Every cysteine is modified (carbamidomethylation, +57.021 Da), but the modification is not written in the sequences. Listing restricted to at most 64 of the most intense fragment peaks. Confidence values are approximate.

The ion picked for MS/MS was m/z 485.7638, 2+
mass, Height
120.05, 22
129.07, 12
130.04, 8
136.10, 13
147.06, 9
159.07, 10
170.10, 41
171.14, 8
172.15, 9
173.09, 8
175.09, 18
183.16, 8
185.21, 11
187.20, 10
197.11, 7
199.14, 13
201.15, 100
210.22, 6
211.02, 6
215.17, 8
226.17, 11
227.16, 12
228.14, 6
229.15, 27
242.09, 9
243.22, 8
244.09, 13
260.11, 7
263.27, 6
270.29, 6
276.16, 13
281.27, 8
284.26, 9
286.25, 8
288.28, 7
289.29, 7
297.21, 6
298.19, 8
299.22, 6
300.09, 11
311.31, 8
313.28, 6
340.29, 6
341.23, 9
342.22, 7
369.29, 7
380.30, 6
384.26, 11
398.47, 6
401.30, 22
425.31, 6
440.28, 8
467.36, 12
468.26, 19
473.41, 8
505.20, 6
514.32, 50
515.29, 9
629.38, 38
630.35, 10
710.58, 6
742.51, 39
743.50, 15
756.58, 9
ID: DIIDLPER, 99%
PTMs: none
Molecular formula: C42H71N11O15
Precursor error: -0.1 ppm
Matched intensity: 41%
Bond coverage: 5 of 7
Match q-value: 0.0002
Matched peaks:
- a2, 201.15
- y4, 514.32
- y6, 742.51
- y5, 629.38
- b2, 229.15
- y3, 401.30
- y1, 175.09
- y6 iso1, 743.50
- y3-NH3, 384.26
- y5 iso1, 630.35
- y4 iso1, 515.29
- b3, 342.22

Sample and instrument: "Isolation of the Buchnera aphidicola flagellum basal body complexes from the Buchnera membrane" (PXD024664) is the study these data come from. The material is from Buchnera aphidicola str. APS (Acyrthosiphon pisum). Enzyme: trypsin. What were the spectra measured on? Orbitrap Fusion. The fragment scans are low resolution (about ±0.5 m/z).